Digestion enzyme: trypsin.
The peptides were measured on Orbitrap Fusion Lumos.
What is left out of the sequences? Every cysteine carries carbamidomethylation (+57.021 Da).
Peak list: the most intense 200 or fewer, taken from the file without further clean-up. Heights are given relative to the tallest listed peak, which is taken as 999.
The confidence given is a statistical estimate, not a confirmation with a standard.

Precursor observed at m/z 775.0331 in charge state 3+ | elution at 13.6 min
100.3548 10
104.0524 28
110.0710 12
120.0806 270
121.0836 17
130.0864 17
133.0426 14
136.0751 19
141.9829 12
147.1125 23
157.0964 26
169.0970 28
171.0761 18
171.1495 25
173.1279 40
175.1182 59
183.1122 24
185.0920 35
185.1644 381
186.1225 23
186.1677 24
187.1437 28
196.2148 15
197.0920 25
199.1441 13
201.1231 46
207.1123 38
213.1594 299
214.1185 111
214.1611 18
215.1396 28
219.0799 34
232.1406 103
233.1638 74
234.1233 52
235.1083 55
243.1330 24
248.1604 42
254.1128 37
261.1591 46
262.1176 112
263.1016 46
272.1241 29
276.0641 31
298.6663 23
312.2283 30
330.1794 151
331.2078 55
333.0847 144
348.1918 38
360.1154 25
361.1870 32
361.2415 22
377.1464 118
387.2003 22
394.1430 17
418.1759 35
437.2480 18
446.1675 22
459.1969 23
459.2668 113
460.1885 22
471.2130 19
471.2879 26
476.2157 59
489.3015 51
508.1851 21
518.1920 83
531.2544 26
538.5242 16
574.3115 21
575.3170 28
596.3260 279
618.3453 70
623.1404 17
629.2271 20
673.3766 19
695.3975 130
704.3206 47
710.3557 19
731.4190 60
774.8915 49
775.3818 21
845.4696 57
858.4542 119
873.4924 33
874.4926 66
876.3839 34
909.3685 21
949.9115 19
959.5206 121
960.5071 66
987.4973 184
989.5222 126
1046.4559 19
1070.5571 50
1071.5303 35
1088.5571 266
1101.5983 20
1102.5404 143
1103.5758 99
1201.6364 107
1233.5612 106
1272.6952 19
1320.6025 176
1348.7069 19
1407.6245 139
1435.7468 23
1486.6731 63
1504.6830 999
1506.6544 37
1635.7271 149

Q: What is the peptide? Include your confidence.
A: LVVNFDMPSSMDEYVHQVGR
Estimated probability: 0.99

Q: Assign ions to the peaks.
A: 175.12 (y1) | 232.14 (y2) | 331.21 (y3) | 459.27 (y4) | 596.33 (y5) | 298.67 (y5(2+)) | 695.40 (y6) | 858.45 (y7) | 987.50 (y8) | 1102.54 (y9) | 1233.56 (y10) | 1320.60 (y11) | 1407.62 (y12) | 704.32 (y12(2+)) | 1504.68 (y13) | 1635.73 (y14) | 213.16 (b2) | 312.23 (b3) | 1486.67 (y13-H2O) | 185.16 (a2) | 157.10 (int. VG) | 171.15 (int. VV-CO) | 185.09 (int. PS) | 186.12 (int. VN-CO) | 199.14 (int. VV) | 214.12 (int. VN) | 219.08 (int. SM) | 234.12 (int. NF-CO) | 235.11 (int. FD-CO) | 254.11 (int. PSS-H2O) | 262.12 (int. NF) | 263.10 (int. FD) | 272.12 (int. PSS) | 361.19 (int. VNF) | 377.15 (int. NFD) | 394.14 (int. FDM) | 476.22 (int. VNFD) | 508.19 (int. NFDM) | 518.19 (int. PSSMD) | 104.05 (imm. M) | 110.07 (imm. H) | 120.08 (imm. F) | 136.08 (imm. Y) | 121.08 (imm. F 13C) | 186.17 (a2 13C) | 214.16 (b2 13C)

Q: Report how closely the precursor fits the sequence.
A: Taking 775.0330 as the calculated m/z, the error equals +0.1 ppm.